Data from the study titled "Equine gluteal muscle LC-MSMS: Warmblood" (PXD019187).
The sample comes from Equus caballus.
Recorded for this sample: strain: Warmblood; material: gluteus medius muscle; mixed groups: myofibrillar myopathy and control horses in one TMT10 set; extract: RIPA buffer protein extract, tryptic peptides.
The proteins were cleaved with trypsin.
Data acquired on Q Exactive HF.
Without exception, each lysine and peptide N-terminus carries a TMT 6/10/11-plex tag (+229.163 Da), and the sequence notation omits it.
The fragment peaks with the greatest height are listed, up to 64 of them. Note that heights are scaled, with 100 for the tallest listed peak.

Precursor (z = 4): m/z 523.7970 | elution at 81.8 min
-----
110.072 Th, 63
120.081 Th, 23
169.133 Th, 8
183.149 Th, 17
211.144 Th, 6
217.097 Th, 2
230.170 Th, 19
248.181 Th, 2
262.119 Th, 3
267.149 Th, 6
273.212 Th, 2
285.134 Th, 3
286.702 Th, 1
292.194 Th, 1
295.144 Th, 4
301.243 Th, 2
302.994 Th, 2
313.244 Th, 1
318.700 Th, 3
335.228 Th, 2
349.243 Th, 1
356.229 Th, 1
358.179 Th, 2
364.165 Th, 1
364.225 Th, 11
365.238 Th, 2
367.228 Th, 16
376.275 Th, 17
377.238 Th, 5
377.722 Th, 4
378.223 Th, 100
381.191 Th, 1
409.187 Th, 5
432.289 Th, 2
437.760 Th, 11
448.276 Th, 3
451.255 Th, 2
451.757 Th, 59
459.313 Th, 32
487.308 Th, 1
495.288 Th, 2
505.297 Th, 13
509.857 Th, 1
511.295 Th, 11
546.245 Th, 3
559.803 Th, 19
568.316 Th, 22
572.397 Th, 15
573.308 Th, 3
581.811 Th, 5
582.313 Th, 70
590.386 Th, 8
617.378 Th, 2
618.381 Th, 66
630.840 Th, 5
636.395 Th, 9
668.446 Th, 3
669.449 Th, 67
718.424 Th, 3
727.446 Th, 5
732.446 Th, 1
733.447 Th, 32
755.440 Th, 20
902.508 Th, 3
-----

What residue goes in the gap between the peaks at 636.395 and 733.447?
The spacing comes out at 97.052. That corresponds to proline (P), residue mass 97.053.

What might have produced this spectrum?
FAGLHFFNPVPLM[Oxidation]K (prob. 99%)

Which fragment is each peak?
imm H	110.07
imm F	120.08
int. PL-CO	183.15
int. PL	211.14
whole tag	230.17
int. FN	262.12
int. FF-CO	267.15
int. HF	285.13
y3-CH4SO++	286.70
int. FF	295.14
y3++	318.70
y4-CH4SO++	335.23
a1+	349.24
int. PLM[Oxidation]	358.18
y4++	367.23
y1+	376.28
b1+	377.24
b5++	378.22
int. FFN	409.19
b2+	448.28
b6++	451.76
y2-CH4SO+	459.31
b3+	505.30
int. HFFN	546.25
y3-CH4SO+	572.40
b8-H2O++	573.31
b8++	582.31
a4+	590.39
b4+	618.38
b9++	630.84
y3+	636.40
y4-CH4SO+	669.45
a5+	727.45
y4+	733.45
b5+	755.44
b6+	902.51

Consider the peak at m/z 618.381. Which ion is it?
At m/z 618.381: b4+, corresponding to the first 4 residues (FAGL), charge 1+.

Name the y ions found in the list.
y1, y3 and y4.

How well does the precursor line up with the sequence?
The expected m/z is 523.8009, making the error -7.5 ppm.